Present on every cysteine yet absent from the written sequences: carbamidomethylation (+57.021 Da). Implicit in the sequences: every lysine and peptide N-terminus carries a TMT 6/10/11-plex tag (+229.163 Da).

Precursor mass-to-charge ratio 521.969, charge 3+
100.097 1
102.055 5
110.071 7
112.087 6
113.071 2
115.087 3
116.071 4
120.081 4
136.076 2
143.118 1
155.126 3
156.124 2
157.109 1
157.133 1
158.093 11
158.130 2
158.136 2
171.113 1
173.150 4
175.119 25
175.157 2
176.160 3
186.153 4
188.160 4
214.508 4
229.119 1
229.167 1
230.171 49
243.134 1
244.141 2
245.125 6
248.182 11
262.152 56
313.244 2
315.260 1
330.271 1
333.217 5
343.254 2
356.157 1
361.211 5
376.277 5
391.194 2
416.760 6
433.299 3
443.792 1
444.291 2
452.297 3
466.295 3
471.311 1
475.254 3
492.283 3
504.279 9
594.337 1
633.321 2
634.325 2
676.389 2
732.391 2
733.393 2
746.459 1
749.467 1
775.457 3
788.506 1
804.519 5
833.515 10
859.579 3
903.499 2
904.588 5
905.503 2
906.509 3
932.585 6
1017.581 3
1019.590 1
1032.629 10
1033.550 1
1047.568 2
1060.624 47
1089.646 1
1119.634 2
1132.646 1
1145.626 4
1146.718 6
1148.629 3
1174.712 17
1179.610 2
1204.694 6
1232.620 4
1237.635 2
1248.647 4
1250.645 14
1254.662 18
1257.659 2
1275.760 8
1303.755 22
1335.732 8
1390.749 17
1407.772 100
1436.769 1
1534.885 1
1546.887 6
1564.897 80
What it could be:
#1 MNKVELESR (prob. 0.99)
Modified residues: only the fixed ones
Chemical formula: C61[13C]8H120N16[15N]2O20S
Explained intensity: 35%
Cleavages seen: 8 of 8
Organism: Homo sapiens
Marked peaks: y2 262.152 | whole tag 230.171 | b5 1060.624 | y1 175.119 | y1-NH3 158.093 | a5 1032.629 | y4 504.279 | y2-NH3 245.125 | imm(R-NH3) 112.087 | b3 2+ 416.760 | b1 361.211 | a3 804.519 | imm(E) 102.055 | a1 333.217 | b2 475.254 | b4 2+ 466.295 | y2-H2O 244.141 | y3 391.194 | y6 732.391 | y5 633.321 | y7 1089.646 | y1-H2O 157.109

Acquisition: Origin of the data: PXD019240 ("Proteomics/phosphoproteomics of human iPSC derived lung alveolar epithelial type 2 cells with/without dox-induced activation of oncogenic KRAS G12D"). This one is from Homo sapiens. Conditions of this sample: strain: iPSC line with NKX2-1 GFP and SFTPC tdTomato reporters; material: iPSC-derived alveolar epithelial type 2 cells; genotype: doxycycline-inducible KRAS G12D in AAVS1; extract: whole proteome; tmt mix: doxycycline vs vehicle. Protease used: trypsin. Analysis was carried out on Q Exactive HF-X. Processing: isotope clusters collapsed and converted to charge 1; other peaks left as measured.